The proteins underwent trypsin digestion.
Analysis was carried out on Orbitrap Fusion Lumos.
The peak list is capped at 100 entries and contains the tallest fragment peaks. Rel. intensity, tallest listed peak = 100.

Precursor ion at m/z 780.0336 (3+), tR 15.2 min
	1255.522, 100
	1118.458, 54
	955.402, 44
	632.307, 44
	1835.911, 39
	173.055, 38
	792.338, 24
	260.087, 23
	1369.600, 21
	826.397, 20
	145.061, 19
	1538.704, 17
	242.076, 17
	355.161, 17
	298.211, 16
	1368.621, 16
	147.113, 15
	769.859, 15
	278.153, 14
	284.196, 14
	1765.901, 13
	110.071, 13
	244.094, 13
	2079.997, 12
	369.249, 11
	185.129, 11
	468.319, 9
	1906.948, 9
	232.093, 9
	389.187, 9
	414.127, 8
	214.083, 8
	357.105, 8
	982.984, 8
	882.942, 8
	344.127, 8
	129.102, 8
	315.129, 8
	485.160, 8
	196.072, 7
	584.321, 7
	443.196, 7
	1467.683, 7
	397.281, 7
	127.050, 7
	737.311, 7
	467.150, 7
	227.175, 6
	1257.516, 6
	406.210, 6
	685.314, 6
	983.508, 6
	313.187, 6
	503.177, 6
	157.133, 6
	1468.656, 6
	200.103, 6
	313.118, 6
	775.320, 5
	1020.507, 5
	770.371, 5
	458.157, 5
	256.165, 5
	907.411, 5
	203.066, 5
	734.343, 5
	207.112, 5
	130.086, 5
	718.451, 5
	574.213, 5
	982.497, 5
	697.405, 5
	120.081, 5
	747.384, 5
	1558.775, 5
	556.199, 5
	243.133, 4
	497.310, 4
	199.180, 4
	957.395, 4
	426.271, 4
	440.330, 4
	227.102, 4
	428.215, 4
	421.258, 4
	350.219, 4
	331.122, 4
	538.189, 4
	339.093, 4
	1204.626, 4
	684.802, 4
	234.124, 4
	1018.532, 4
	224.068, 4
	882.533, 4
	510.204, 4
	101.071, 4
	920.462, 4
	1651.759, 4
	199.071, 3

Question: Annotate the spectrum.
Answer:
101.071 → immonium Q
110.071 → immonium H
129.102 → y_1-H2O
130.086 → y_1-NH3
145.061 → a_2
147.113 → y_1
157.133 → AL-CO internal
173.055 → b_2
185.129 → AL internal
199.180 → LL-CO internal
200.103 → GAA internal
203.066 → SD internal
227.102 → PE internal
227.175 → LL internal
232.093 → a_3
242.076 → b_3-H2O
244.094 → DGA internal
256.165 → AAL internal
260.087 → b_3
278.153 → y_2
284.196 → LAV internal
298.211 → ALL internal
313.187 → GAAL internal
315.129 → DGAA internal
331.122 → SDGA internal
350.219 → VIH internal
355.161 → PEQ internal
357.105 → b_4-H2O
369.249 → AALL internal
389.187 → y_3-NH3
397.281 → LLAV internal
406.210 → y_3
414.127 → b_5-H2O
421.258 → AVIH internal
485.160 → b_6-H2O
503.177 → b_6
556.199 → b_7-H2O
574.213 → b_7
632.307 → y_5
684.802 → y_10(2+)
734.343 → y_11(2+)
769.859 → y_12(2+)
775.320 → y_6-NH3
792.338 → y_6
826.397 → y_13(2+)
882.942 → y_14(2+)
955.402 → y_7
982.497 → y_17(2+)
1118.458 → y_8
1255.522 → y_9
1368.621 → y_10
1467.683 → y_11
1538.704 → y_12
1835.911 → y_15
1906.948 → y_16

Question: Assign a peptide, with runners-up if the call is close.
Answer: DGSDGAALLAVIHYYC[+57.0215]PEQMK
Probability correct: 99%
Next best: n/a

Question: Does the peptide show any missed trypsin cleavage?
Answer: None.

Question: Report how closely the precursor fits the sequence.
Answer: The calculated m/z comes out at 780.0329, for an error of +0.9 ppm.

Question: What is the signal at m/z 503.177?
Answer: m/z 503.177 is b_6: the first 6 residues (DGSDGA), charge 1+.